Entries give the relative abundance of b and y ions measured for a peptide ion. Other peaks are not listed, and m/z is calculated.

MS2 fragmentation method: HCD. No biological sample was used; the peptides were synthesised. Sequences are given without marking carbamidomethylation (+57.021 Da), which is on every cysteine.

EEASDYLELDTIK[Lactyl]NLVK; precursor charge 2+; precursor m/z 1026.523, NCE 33
-----
[147.113,317] y1
[246.181,214] y2
[259.092,679] b2
[330.130,296] b3
[359.265,116] y3
[473.308,545] y4
[532.189,105] b5
[673.424,807] y5
[695.252,106] b6
[786.508,178] y6
[808.336,123] b7
[887.556,477] y7
[937.379,74] b8
[1002.583,739] y8
[1115.667,784] y9
[1244.710,1000] y10
[1357.794,560] y11
[1520.857,206] y12
[1635.884,110] y13
[1722.916,97] y14
-----

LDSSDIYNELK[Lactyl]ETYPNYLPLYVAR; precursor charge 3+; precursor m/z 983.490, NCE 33
-----
[175.119,435] y1
[229.118,161] b2
[316.150,102] b3
[518.209,136] b5
[718.425,743] y6
[794.357,443] b7
[831.509,130] y7
[994.572,131] y8
[1108.615,177] y9
[1205.668,1000] y10
[1368.731,97] y11
-----

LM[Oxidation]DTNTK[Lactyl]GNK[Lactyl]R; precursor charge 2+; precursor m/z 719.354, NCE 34
-----
[175.119,209] y1
[261.127,183] b2
[375.235,119] y2
[376.154,131] b3
[489.278,71] y3
[546.299,547] y4
[746.416,425] y5
[847.463,368] y6
[961.506,445] y7
[1062.554,411] y8
[1177.581,1000] y9
-----

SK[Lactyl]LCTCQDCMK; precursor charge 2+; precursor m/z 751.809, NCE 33
-----
[147.113,131] y1
[278.153,66] y2
[288.155,1000] b2
[401.239,298] b3
-----

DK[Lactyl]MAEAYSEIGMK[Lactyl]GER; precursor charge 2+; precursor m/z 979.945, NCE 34
-----
[175.119,388] y1
[316.150,1000] b2
[361.183,189] y3
[447.191,500] b3
[518.228,157] b4
[561.299,207] y4
[647.271,53] b5
[692.340,77] y5
[718.308,64] b6
[749.361,550] y6
[862.445,288] y7
[991.488,277] y8
[1078.520,794] y9
[1241.583,783] y10
[1312.620,784] y11
[1441.663,516] y12
[1512.700,523] y13
[1643.740,275] y14
-----

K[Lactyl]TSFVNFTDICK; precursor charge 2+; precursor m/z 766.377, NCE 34
-----
[147.113,469] y1
[302.171,1000] b2
[389.203,701] b3
[498.745,630] y8++
[536.271,191] b4
[635.340,61] b5
[693.324,46] b11++
[749.383,461] b6
[997.499,255] b8
-----

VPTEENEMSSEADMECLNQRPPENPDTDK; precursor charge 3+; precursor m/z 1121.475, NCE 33
-----
[147.113,248] y1
[197.128,427] b2
[262.140,197] y2
[298.176,260] b3
[363.187,794] y3
[427.219,239] b4
[556.261,364] b5
[575.267,928] y5
[670.304,129] b6
[689.310,403] y6
[705.834,113] y12++
[799.347,278] b7
[842.391,231] y14++
[906.913,126] y15++
[915.405,118] y8
[930.387,171] b8
[972.433,448] y16++
[1012.458,1000] y9
[1029.946,210] y17++
[1065.465,361] y18++
[1129.986,129] y19++
[1168.559,234] y10
[1173.502,456] y20++
[1217.018,919] y21++
[1282.539,540] y22++
[1296.618,107] y11
[1347.060,155] y23++
[1404.081,194] y24++
[1410.661,162] y12
[1419.558,139] b13
[1468.603,128] y25++
[1533.124,155] y26++
[1583.648,182] y27++
[1683.776,119] y14
-----

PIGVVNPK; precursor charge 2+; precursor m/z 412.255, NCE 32
-----
[147.113,187] y1
[211.144,287] b2
[244.166,426] y2
[268.166,48] b3
[358.208,115] y3
[367.234,20] b4
[457.277,87] y4
[466.302,11] b5
[556.345,31] y5
[613.367,1000] y6
[726.451,372] y7
-----

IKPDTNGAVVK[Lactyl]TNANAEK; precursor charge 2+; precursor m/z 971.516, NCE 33
-----
[147.113,162] y1
[242.186,220] b2
[276.155,131] y2
[347.193,187] y3
[461.235,218] y4
[532.273,203] y5
[646.315,498] y6
[747.363,844] y7
[850.926,769] y16++
[914.974,266] y17++
[947.479,893] y8
[995.552,141] b10
[1046.548,1000] y9
[1145.616,781] y10
[1195.668,159] b11
[1216.653,246] y11
[1273.675,539] y12
[1387.718,181] y13
[1488.765,182] y14
[1700.845,508] y16
-----

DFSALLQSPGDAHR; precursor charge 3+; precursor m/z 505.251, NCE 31
-----
[156.593,26] y2++
[175.119,427] y1
[263.103,354] b2
[326.662,343] y6++
[350.135,108] b3
[370.178,53] y7++
[383.215,284] y3
[421.172,107] b4
[434.207,47] y8++
[490.749,71] y9++
[498.242,45] y4
[534.256,79] b5
[547.291,108] y10++
[555.263,187] y5
[626.326,67] y12++
[647.340,21] b6
[652.316,1000] y6
[670.318,26] b13++
[739.348,620] y7
[862.430,3] b8
[867.407,427] y8
[980.491,59] y9
[1093.575,8] y10
-----

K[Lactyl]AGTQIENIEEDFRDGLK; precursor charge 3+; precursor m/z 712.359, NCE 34
-----
[147.113,1000] y1
[159.113,251] y3++
[260.197,139] y2
[272.160,299] b2
[317.218,142] y3
[329.182,241] b3
[558.288,212] b5
[611.309,88] y10++
[732.852,119] y12++
[735.415,357] y6
[850.442,153] y7
[932.458,276] y16++
[967.976,131] y17++
[979.484,150] y8
[1108.527,360] y9
[1221.611,157] y10
[1335.654,217] y11
[1464.697,146] y12
-----

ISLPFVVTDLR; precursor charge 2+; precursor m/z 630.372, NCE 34
-----
[175.119,209] y1
[201.123,131] b2
[288.203,468] y2
[403.230,37] y3
[473.771,193] y8++
[504.278,138] y4
[603.346,253] y5
[702.414,406] y6
[849.483,316] y7
[946.536,1000] y8
[1059.620,54] y9
[1146.652,104] y10
-----